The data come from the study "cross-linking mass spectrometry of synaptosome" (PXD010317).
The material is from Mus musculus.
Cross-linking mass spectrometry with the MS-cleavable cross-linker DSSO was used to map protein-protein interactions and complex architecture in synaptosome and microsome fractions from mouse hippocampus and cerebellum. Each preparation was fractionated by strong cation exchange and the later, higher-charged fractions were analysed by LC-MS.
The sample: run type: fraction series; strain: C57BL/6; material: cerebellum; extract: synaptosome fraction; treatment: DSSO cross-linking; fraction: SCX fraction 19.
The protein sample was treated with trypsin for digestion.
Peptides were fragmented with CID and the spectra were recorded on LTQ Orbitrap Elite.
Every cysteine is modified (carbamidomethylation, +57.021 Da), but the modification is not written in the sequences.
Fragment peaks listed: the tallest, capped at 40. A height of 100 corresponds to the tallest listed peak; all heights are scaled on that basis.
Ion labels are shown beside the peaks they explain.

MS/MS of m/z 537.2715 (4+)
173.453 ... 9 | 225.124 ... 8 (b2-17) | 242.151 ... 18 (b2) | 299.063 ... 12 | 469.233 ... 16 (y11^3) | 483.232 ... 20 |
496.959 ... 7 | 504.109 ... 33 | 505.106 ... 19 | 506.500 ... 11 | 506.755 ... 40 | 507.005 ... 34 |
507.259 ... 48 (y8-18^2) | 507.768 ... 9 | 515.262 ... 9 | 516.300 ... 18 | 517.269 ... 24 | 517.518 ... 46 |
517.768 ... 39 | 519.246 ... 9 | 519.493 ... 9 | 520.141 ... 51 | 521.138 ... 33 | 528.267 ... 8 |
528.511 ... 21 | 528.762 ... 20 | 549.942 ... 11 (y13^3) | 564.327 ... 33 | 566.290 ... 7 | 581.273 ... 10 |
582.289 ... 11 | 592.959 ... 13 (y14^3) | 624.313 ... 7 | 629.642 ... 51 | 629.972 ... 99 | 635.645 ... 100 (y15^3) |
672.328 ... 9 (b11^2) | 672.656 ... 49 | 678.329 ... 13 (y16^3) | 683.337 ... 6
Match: LQQELEDKMEVEQQSRR (confidence 90%)
PTMs: none; Molecular formula: C87H148N28O33S; Calculated monoisotopic mass: 2145.0484 Da; Error: +3.9 ppm; Bonds covered: 6 of 16; Source protein: Unconventional myosin-XVIIIa (Myo18a, Q9JMH9); Protein's organism: Mus musculus; Neutral mass: 2145.057 Da